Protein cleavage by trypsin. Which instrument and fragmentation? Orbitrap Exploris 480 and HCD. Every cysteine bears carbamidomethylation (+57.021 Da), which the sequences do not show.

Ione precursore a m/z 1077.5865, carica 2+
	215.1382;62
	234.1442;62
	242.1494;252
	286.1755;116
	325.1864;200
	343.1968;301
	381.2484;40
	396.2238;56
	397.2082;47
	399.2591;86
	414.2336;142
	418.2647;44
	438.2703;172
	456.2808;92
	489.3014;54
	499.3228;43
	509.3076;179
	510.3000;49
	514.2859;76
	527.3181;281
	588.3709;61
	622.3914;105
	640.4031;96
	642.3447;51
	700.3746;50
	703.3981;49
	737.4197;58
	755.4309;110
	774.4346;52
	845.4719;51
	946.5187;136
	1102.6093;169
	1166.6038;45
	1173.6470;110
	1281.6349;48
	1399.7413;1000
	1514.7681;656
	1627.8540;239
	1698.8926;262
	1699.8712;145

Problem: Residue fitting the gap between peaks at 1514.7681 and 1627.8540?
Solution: The spacing of 113.0859 matches leucine or isoleucine (L/I), whose residue mass is 113.0841.

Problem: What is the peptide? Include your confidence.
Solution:
* IQTIAIDPEAGVTAADVAAISK, 0.99

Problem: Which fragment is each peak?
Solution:
215.1382	int(TI)
234.1442	y2
242.1494	b2
286.1755	int(TIA)
325.1864	b3-H2O
343.1968	b3
397.2082	int(AIDP)
399.2591	int(TIAI)
414.2336	int(QTIA)
418.2647	y4
438.2703	b4-H2O
456.2808	b4
489.3014	y5
499.3228	a5
509.3076	b5-H2O
527.3181	b5
588.3709	y6
622.3914	b6-H2O
640.4031	b6
700.3746	y15++
703.3981	y7
737.4197	b7-H2O
755.4309	b7
774.4346	y8
845.4719	y9
946.5187	y10
1102.6093	y12
1173.6470	y13
1399.7413	y15
1514.7681	y16
1627.8540	y17
1698.8926	y18

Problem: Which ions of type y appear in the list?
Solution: y2, y4, y5, y6, y7, y8, y9, y10, y12, y13, y15, y16, y17 and y18.